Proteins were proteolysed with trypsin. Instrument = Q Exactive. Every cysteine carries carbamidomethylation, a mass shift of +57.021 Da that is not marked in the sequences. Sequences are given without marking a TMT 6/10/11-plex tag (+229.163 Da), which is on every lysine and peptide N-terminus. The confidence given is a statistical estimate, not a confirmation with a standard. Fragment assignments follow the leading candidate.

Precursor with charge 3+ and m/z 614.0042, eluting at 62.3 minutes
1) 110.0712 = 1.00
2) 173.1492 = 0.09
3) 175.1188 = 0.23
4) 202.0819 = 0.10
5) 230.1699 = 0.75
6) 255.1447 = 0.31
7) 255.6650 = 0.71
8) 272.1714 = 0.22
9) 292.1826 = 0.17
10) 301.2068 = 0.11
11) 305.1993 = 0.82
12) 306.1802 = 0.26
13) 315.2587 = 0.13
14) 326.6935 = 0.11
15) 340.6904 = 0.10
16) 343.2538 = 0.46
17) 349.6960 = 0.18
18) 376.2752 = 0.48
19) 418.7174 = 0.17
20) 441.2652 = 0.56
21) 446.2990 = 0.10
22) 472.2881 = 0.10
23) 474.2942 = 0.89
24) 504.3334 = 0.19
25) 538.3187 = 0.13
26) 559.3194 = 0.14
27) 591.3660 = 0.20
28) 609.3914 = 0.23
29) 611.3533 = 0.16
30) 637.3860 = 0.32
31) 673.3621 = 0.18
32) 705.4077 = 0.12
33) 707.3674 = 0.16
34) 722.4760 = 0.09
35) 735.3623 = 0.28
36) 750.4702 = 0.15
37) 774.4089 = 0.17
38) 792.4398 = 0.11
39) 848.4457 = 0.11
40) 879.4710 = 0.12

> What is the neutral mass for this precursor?
1838.991 Da, i.e. (m/z − 1.00728) × 3.

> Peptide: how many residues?
Length: 13 residues.

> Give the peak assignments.
y1 = 376.28; y2 = 504.33; y3 = 591.37; y4 = 705.41; y5 = 792.44; y6 = 879.47; b1 = 301.21; b5 = 735.36; b6 = 848.45; b3-H3PO4 = 441.27; b4-H3PO4 = 538.32; b5-H3PO4 = 637.39; b6-H3PO4 = 750.47; a5 = 707.37; intact tag = 230.17

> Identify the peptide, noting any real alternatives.
AAS(+79.97)PVLLSSNSQK
Estimated probability: 0.99

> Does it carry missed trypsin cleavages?
No, none.

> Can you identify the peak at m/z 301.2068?
Peak at m/z 301.2068, assigned b1: the first residue (A), charge 1+.

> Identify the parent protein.
ETS domain-containing protein Elk-3 (ELK3, P41970), residues 394 to 406.